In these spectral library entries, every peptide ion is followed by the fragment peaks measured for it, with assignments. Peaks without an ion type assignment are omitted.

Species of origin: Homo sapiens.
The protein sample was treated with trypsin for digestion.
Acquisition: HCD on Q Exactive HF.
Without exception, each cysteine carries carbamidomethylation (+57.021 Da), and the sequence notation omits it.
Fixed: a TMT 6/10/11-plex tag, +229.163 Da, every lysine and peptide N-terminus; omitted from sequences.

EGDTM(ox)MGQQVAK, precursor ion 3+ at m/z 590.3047
> 186.087,134 GQ internal
> 189.069,46 MG internal
> 230.170,329 intact tag
> 257.124,32 QQ internal
> 317.128,48 MGQ internal
> 331.218,31 a1
> 359.212,65 b1
> 376.275,477 y1
> 416.234,39 b2
> 447.312,1000 y2
> 531.261,435 b3
> 546.381,416 y3
> 604.314,63 a4
> 614.298,308 b4-H2O
> 632.309,457 b4
> 657.412,94 y4-NH3
> 674.440,125 y4
> 697.336,29 y11-NH3++
> 715.345,244 b5-CH4SO
> 761.335,49 b5-H2O
> 779.344,535 b5
> 842.494,28 y6-NH3
> 846.385,86 b6-CH4SO
> 882.389,35 a6
> 903.406,91 b7-CH4SO
> 910.384,70 b6
> 967.407,74 b7
> 1031.466,58 b8-CH4SO
ID confidence: very high

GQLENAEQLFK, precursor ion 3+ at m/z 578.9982
> 120.081,384 imm F
> 158.092,58 NA-CO internal
> 186.087,82 NA internal
> 201.087,98 AE internal
> 230.170,889 intact tag
> 287.192,72 b1
> 376.276,1000 y1
> 387.255,109 a2
> 415.250,620 b2
> 500.339,168 a3
> 511.307,64 b3-NH3
> 523.344,872 y2
> 528.334,459 b3
> 629.381,123 a4
> 636.428,311 y3
> 657.377,569 b4
> 743.425,97 a5
> 747.460,81 y4-NH3
> 764.486,92 y4
> 771.419,560 b5
> 814.461,83 a6
> 842.456,195 b6
> 943.501,81 a7
> 971.499,194 b7
ID confidence: very high

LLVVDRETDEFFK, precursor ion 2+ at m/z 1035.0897
> 120.081,52 imm F
> 230.170,1000 intact tag
> 315.259,206 a1
> 343.254,394 b1
> 376.276,302 y1
> 428.344,60 a2
> 456.338,429 b2
> 502.225,102 DRET internal
> 523.344,185 y2
> 527.412,50 a3
> 555.407,305 b3
> 635.864,60 b9++
> 642.327,34 y8-NH3++
> 650.840,154 y8++
> 654.475,114 b4
> 670.412,131 y3
> 700.386,30 b10++
> 769.502,207 b5
> 781.445,57 y4-H2O
> 799.455,229 y4
> 908.578,30 b6-NH3
> 914.482,51 y5
> 1015.530,47 y6
> 1026.083,30 precursor-H2O++
> 1026.579,57 precursor-NH3++
> 1037.621,29 b7-NH3
> 1253.696,62 b9-NH3
> 1270.721,339 b9
> 1300.674,66 y8
> 1301.676,67 y8 iso1
> 1399.762,33 b10
> 1665.904,31 a12
> 1666.906,47 a12 iso1
> 1693.896,24 b12
ID confidence: very high

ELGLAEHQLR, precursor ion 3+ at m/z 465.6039
> 110.072,781 imm H
> 112.087,57 imm R-NH3
> 158.092,121 y1-NH3
> 173.092,32 AE-CO internal
> 175.119,329 y1
> 201.087,26 AE internal
> 214.155,43 QL-CO internal
> 230.170,378 intact tag
> 242.150,36 QL internal
> 249.098,139 EH-H2O internal
> 266.125,145 HQ internal
> 267.109,83 EH internal
> 271.176,35 y2-NH3
> 277.164,148 y4++
> 288.203,129 y2
> 331.217,102 a1
> 338.145,40 AEH internal
> 359.212,359 b1
> 377.157,65 EHQ-H2O internal
> 395.168,47 EHQ internal
> 398.251,47 y3-H2O
> 399.235,66 y3-NH3
> 416.261,288 y3
> 444.301,83 a2
> 472.297,305 b2
> 501.323,41 a3
> 529.318,1000 b3
> 536.294,38 y4-NH3
> 553.320,303 y4
> 614.407,226 a4
> 642.402,407 b4
> 664.352,47 y5-H2O
> 682.363,141 y5
> 685.443,29 a5
> 713.439,172 b5
> 753.400,157 y6
> 842.481,70 b6
> 923.505,31 y8
ID confidence: very high

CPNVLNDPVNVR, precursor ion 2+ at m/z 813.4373
> 112.087,34 imm R-NH3
> 158.092,78 y1-NH3
> 169.133,76 PV-CO internal
> 175.119,198 y1
> 186.124,62 NV-CO internal
> 197.128,56 PV internal
> 212.103,95 PN internal
> 214.118,76 NV internal
> 230.170,706 intact tag
> 311.171,200 PNV internal
> 362.206,417 a1
> 371.204,73 y3-NH3
> 390.201,403 b1
> 410.240,51 PVNV internal
> 567.326,70 y5-NH3
> 584.351,1000 y5
> 601.297,113 b3
> 653.325,33 PNVLND internal
> 672.369,79 a4
> 700.363,121 b4
> 927.493,36 b6
> 1042.519,168 b7
> 1236.678,73 y11
ID confidence: very high